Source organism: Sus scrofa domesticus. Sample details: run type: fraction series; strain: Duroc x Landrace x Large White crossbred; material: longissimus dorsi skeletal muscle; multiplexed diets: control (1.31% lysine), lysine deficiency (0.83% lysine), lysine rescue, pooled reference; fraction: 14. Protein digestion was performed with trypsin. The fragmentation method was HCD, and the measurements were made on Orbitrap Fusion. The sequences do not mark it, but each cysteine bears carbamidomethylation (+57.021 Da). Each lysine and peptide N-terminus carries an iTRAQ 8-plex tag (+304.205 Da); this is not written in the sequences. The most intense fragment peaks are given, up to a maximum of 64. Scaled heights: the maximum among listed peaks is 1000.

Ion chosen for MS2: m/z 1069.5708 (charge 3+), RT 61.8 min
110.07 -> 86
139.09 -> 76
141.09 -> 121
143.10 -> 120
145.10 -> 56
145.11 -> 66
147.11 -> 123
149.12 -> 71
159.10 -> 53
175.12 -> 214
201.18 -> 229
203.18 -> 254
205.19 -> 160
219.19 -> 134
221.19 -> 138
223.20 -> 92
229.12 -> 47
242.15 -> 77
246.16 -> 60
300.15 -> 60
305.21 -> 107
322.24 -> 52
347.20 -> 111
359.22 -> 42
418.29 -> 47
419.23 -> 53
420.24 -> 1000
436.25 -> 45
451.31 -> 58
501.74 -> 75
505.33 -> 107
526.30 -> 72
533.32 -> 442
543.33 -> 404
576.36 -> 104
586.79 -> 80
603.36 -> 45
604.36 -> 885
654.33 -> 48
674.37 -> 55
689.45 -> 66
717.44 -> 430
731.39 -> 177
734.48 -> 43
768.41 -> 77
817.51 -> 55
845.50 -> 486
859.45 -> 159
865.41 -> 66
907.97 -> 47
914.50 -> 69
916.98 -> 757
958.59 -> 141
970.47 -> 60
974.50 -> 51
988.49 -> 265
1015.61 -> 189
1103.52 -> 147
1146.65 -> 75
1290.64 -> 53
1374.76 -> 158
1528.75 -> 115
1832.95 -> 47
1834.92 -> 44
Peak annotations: y1 +R = 175.12, y2 +A = 246.16, y3 +T = 347.20, y5 +PV = 543.33, y6 +M = 674.37, y7 +G = 731.39, y8 +Q = 859.45, y9 +E = 988.49, y10 +D = 1103.52, y11++ +K = 768.41, y14 +PAE = 1832.95, y14++ = 916.98, y15++ +D = 974.50, b1 +D = 420.24, b2 +L = 533.32, b3 +A = 604.36, b4 +I = 717.44, b5 +Q = 845.50, b6 +L = 958.59, b7 +G = 1015.61, b8 +M = 1146.65, b10 +LD = 1374.76, y5-NH3 = 526.30, y9-H2O = 970.47, y14-H2O++ = 907.97, a2 = 505.33, a3 = 576.36, a4 = 689.45, a5 = 817.51, internal LD = 229.12, internal IQ = 242.15
Possible sequences: {"DLAIQLGMLDPAEKDEQGMPVTAR": "very strong, 99%"}
PTMs: only the fixed ones
Theoretical neutral mass: 3205.6936 Da
Precursor mass error: -1.0 ppm
Matched intensity: 71%
Bonds covered: 20 of 23
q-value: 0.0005
Observed mass: 3205.691 Da
Order not fixed by the main ion series: P11-E13, P20-V21